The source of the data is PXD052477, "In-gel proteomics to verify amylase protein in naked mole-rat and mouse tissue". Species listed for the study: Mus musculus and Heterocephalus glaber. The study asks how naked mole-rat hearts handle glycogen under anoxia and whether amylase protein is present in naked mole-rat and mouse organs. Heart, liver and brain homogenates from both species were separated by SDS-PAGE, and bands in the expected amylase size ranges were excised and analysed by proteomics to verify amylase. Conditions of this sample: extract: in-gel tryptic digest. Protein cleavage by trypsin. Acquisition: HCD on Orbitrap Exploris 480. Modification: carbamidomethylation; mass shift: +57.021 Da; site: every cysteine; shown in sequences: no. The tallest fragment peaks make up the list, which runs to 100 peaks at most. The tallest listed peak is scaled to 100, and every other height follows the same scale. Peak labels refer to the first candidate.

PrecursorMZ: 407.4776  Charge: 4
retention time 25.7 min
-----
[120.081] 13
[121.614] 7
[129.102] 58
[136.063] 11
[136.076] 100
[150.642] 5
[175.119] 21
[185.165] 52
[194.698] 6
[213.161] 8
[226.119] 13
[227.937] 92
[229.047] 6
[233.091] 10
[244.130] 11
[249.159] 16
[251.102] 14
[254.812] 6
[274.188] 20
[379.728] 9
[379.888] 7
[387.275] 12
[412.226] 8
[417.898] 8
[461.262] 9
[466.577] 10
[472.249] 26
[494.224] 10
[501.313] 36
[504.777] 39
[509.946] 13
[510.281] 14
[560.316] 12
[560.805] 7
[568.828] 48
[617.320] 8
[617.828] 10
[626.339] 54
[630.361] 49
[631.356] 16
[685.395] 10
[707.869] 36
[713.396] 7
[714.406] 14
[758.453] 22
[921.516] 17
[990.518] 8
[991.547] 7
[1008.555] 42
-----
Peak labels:
175.119 → y1 +R
274.188 → y2 +V
387.275 → y3 +I
501.313 → y4 +N
630.361 → y5 +E
758.453 → y6 +K
379.728 → y6++
921.516 → y7 +Y
461.262 → y7++
1008.555 → y8 +S
504.777 → y8++
568.828 → y9++ +K
626.339 → y10++ +D
417.898 → y10+++
707.869 → y11++ +Y
472.249 → y11+++
509.946 → y12+++ +I
213.161 → b2 +VI
560.316 → y9-NH3++
617.828 → y10-NH3++
185.165 → a2
233.091 → int SY-H2O
244.130 → int DK
251.102 → int SY
494.224 → int YDKS
136.076 → Y immonium
510.281 → y12+++ isotope
Call: VIYDKSYKENIVR - near certain
Modified residues: none
Formula: C74H119N19O22
Theoretical neutral mass: 1625.8777 Da
Bonds covered: 12 of 12
Species: Heterocephalus glaber
Residues whose order the peaks leave open: none